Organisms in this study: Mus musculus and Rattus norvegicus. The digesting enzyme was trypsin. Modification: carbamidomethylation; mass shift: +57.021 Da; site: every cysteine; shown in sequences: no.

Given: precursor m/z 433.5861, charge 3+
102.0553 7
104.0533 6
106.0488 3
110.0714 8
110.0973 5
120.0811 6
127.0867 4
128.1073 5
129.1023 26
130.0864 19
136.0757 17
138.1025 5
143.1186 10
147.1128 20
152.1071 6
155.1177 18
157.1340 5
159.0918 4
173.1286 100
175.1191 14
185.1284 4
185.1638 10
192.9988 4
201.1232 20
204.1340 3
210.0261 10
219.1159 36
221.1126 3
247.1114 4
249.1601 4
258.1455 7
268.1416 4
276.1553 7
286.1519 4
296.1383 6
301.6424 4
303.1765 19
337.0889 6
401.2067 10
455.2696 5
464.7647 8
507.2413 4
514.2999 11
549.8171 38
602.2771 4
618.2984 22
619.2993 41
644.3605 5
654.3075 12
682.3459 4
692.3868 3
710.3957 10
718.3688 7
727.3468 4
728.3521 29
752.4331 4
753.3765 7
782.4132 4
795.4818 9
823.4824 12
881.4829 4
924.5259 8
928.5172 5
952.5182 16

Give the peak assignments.
147.1128 (y1) | 276.1553 (y2) | 644.3605 (y6) | 928.5172 (y8) | 464.7647 (y8++) | 514.2999 (y9++) | 549.8171 (y10++) | 201.1232 (b2) | 823.4824 (b8) | 129.1023 (y1-H2O) | 130.0864 (y1-NH3) | 258.1455 (y2-H2O) | 173.1286 (a2) | 795.4818 (a8) | 455.2696 (int AVQR) | 102.0553 (imm E)

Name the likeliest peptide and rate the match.
SLAVQRPASLEK
Est. probability: 99%